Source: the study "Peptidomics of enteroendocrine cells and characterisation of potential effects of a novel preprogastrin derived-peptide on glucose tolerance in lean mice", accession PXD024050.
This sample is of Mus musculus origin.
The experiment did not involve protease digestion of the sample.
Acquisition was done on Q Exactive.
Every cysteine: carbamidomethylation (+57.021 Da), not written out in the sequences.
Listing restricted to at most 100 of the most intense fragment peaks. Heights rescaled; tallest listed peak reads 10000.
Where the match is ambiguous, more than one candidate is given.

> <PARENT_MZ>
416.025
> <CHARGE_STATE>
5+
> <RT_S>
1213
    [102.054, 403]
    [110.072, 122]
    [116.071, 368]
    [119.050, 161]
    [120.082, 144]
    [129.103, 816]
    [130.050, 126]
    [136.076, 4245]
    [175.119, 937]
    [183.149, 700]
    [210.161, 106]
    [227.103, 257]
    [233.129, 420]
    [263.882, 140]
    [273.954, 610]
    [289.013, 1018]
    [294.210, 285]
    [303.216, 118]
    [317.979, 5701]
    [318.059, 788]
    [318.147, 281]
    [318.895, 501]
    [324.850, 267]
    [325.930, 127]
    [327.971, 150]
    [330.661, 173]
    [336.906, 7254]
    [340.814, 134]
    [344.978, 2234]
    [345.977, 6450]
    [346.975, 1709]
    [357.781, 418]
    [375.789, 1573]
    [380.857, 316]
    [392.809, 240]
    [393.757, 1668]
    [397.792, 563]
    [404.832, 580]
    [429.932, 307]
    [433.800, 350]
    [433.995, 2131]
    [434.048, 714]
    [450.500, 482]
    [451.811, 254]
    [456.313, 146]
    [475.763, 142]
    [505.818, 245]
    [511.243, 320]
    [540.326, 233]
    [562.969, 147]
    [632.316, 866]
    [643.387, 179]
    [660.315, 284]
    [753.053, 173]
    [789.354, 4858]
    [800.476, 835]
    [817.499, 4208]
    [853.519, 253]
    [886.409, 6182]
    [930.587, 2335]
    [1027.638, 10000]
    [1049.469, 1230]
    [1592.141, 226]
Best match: PDRQYEPYPITEKRKR (99%)
Mods: none
Matched intensity: 47%
Cleavages seen: 9 of 15
Protein: Secretogranin-1 (Chgb, P16014)
Location: 500-515
Organism: Mus musculus
Measured neutral mass: 2075.089 Da
Residues the ladder does not order: P1-Y5, T11-E12, K13-R14
Explained peaks: 175.12 = y1 | 303.22 = y2 | 294.21 = y4++ | 817.50 = y6 | 930.59 = y7 | 1027.64 = y8 | 660.32 = b5 | 330.66 = b5++ | 789.35 = b6 | 886.41 = b7 | 1049.47 = b8 | 800.48 = y6-NH3 | 505.82 = y8-NH3++ | 632.32 = a5 | 227.10 = internal EP | 102.05 = immonium E | 136.08 = immonium Y